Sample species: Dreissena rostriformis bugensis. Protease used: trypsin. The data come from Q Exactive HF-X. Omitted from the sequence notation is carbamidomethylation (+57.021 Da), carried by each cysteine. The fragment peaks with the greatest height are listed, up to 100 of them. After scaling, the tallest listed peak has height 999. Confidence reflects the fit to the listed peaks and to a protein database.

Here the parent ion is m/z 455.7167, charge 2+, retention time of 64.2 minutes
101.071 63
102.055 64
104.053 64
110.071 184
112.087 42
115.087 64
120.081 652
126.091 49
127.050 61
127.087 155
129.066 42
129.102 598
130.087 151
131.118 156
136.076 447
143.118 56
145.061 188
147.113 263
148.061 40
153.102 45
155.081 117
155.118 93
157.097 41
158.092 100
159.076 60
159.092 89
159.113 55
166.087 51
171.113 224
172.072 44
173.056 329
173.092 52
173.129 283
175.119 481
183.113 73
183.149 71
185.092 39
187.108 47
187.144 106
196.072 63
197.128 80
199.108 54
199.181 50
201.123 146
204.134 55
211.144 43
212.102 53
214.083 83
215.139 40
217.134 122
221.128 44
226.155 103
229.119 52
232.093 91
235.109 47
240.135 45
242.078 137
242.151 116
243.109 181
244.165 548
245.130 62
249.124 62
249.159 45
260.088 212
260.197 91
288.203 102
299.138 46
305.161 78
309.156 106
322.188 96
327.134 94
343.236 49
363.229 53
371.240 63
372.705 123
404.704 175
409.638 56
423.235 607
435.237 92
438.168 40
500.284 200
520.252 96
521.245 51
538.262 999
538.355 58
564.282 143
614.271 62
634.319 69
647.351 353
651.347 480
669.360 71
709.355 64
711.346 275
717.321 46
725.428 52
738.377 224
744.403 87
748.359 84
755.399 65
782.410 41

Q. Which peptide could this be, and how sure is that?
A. DGSLDTFR
Confidence: confident
Could also be: none in contention

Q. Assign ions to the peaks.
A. y1+ at 175.119; y2+ at 322.188; y3+ at 423.235; y4+ at 538.262; y5+ at 651.347; y6+ at 738.377; b2+ at 173.056; b3+ at 260.088; y1-NH3+ at 158.092; y2-NH3+ at 305.161; y4-H2O+ at 520.252; y5-NH3+ at 634.319; b3-H2O+ at 242.078; a2+ at 145.061; a3+ at 232.093; Imm-R-NH3 at 112.087; Imm-F at 120.081

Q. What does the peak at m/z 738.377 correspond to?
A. m/z 738.377 = y6+; the last 6 residues (SLDTFR), charge 1+.